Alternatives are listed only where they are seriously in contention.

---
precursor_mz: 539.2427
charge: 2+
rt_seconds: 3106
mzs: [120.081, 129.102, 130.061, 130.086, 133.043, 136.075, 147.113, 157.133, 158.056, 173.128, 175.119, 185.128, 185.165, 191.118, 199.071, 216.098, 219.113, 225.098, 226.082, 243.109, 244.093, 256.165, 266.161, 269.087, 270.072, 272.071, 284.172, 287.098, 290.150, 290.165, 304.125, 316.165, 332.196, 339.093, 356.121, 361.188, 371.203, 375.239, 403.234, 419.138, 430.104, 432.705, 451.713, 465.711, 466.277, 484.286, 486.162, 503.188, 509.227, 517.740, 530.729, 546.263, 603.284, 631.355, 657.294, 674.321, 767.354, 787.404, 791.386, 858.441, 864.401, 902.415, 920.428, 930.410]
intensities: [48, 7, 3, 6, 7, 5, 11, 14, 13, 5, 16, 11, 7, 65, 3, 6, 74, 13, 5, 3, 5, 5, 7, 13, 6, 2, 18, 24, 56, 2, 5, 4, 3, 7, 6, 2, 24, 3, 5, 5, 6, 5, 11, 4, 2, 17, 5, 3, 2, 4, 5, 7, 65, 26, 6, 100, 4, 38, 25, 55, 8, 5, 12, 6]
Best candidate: [Carbamyl]-NEC[Carbamidomethyl]FLSHK
Match confidence: more likely than not
Other possibilities: none
Peak annotations: 120.081 is F immonium | 129.102 is y1-H2O | 130.061 is a1 | 130.086 is y1-NH3 | 133.043 is C(cam) immonium | 147.113 is y1 | 158.056 is b1 | 266.161 is y2-H2O | 269.087 is b2-H2O | 270.072 is b2-NH3 | 284.172 is y2 | 287.098 is b2 | 371.203 is y3 | 419.138 is a3 | 430.104 is b3-NH3 | 451.713 is y7-H2O^2 | 466.277 is y4-H2O | 484.286 is y4 | 530.729 is precursor-NH3^2 | 631.355 is y5 | 791.386 is y6 | 902.415 is y7-H2O | 920.428 is y7

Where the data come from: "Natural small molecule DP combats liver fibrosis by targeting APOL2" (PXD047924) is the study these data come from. Sample organism: Homo sapiens. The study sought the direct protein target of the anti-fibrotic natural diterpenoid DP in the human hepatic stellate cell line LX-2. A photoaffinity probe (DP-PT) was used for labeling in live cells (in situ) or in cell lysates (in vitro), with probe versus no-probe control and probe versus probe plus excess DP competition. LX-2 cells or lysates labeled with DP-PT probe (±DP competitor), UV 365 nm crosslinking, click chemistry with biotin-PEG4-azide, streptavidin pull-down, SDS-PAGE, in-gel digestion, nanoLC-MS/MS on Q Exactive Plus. Sample conditions: strain: LX-2; material: hepatic stellate cells (live-cell labeling); comparison: 20 µM DP-PT probe versus 20 µM DP-PT probe plus 100 µM DP. Protease used: trypsin. Fragmented by HCD.